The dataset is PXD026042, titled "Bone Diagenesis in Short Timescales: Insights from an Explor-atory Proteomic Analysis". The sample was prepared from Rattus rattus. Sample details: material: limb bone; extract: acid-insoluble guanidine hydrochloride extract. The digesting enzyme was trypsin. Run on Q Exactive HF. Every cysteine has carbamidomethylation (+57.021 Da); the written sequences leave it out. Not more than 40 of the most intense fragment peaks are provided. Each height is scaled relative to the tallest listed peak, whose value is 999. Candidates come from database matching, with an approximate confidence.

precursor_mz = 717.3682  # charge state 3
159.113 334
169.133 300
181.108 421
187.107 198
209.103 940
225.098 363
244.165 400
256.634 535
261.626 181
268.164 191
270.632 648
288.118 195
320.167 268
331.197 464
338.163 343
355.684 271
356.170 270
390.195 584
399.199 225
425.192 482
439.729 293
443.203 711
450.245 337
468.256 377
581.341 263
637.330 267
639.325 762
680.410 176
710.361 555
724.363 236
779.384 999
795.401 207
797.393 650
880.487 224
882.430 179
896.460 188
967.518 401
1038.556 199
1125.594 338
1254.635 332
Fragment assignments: {"b8-H2O": 779.384, "b2": 209.103, "b6": 639.325, "b4": 443.203, "b8": 797.393, "b5 2+": 270.632, "b8-H2O 2+": 390.195, "b7": 710.361, "b4-H2O": 425.192, "y3": 331.197, "a2": 181.108, "y9": 967.518, "y2": 244.165, "y4": 468.256, "int HS": 225.098, "b3-H2O": 338.163, "y11": 1125.594, "y4-H2O": 450.245, "int SV-CO": 159.113, "y12": 1254.635, "b9-H2O 2+": 439.729, "b7 2+": 355.684, "b3": 356.170, "b6 2+": 320.167, "y5": 581.341, "b8 2+": 399.199, "y8": 880.487, "y10": 1038.556, "int SV": 187.107, "int ESA": 288.118, "int PVA": 268.164, "b9": 896.460, "b5-H2O 2+": 261.626, "y6": 680.410}
Candidate sequences:
#1 HAFSPVASVESASGE[Methyl]VLHSPK (confidence 0.90)
Modified residues: methylation on E15
Mass error: +1.1 ppm
Cleavages seen: 17 of 20
Protein: Alpha-2-HS-glycoprotein (Ahsg, P24090)